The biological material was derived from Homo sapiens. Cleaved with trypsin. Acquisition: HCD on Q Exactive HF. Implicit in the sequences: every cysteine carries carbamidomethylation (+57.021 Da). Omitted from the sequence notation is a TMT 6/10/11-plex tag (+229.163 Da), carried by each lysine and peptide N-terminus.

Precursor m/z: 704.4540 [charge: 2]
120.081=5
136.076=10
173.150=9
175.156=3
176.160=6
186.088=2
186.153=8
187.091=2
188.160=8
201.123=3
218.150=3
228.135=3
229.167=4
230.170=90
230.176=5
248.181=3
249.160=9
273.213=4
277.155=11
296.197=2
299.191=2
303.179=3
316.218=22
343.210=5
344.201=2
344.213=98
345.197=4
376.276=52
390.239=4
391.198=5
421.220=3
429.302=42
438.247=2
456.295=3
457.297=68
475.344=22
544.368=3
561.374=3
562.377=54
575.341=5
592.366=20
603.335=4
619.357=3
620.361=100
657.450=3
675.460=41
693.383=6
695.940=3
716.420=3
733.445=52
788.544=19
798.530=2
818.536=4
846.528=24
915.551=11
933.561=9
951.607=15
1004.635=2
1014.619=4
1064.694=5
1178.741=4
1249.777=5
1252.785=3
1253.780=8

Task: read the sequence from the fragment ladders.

Converting the precursor at m/z 704.4540 (2+) to neutral mass gives 1406.893 Da.

Starting from water plus a proton (19.018), the y series reads from the C-terminus:
y1 376.276: +357.258 = K(+229.16)
y2 475.344: +99.068 = V
y3 562.377: +87.033 = S
y4 675.460: +113.083 = L/I
y5 788.544: +113.084 = L/I
y6 951.607: +163.063 = Y
y7 1064.694: +113.087 = L/I
The gap from the last y ion to the whole peptide (MH+) is 343.21, which corresponds to N with the terminal +229.16

b ladder, read from the N-terminal end, beginning with a proton (1.007):
b1 344.213: +343.206 = N with the terminal +229.16
b2 457.297: +113.084 = L/I
b3 620.361: +163.064 = Y
b4 733.445: +113.084 = L/I
b5 846.528: +113.083 = L/I
b6 933.561: +87.033 = S
Taking water and the last b ion from MH+ leaves 456.33 = a gap that could be K(+229.16) + V

The match is NLYIISVK (calculated mass 1406.890 Da). These steps cannot tell L from I.

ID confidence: very strong, 99%
Fragment ions:
  136.08 Y immonium
  201.12 int(IS)
  230.17 intact tag
  249.16 int(LY-CO)
  277.16 int(LY)
  316.22 a1
  344.21 b1
  376.28 y1
  390.24 int(LYI)
  429.30 a2
  457.30 b2
  475.34 y2
  544.37 y3-H2O
  562.38 y3
  592.37 a3
  603.34 b3-NH3
  620.36 b3
  657.45 y4-H2O
  675.46 y4
  695.94 prec-NH3(2+)
  716.42 b4-NH3
  733.45 b4
  788.54 y5
  818.54 a5
  846.53 b5
  915.55 b6-H2O
  933.56 b6
  951.61 y6
  1014.62 b7-H2O
  1064.69 y7